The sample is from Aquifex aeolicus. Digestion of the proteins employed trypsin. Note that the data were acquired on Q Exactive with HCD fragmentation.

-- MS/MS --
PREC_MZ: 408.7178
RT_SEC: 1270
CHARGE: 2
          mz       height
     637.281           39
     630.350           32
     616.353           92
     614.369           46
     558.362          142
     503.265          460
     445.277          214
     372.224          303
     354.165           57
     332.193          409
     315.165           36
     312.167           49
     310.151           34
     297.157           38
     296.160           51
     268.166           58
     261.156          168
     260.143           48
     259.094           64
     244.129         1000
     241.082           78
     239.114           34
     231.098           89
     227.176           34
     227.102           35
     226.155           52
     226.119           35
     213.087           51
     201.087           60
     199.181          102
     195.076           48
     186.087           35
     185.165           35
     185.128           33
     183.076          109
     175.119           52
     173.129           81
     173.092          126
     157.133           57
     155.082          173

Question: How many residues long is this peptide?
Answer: Number of residues: 7.

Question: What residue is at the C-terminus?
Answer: Q, glutamine.

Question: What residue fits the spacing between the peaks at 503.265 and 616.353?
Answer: Difference 113.088, in line with leucine or isoleucine (L/I) (residue mass 113.084).

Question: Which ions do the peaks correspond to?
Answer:
244.129,y2 +PQ
372.224,y3 +K
503.265,y4 +M
616.353,y5 +I
201.087,b2 +EA
226.119,y2-H2O
227.102,y2-NH3
183.076,b2-H2O
296.160,b3-H2O
173.092,a2
157.133,internal-AI-CO
185.128,internal-AI
226.155,internal-KP
260.143,internal-MK

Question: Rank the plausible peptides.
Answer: EAIMKPQ (95%)

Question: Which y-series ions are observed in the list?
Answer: y2, y3, y4 and y5.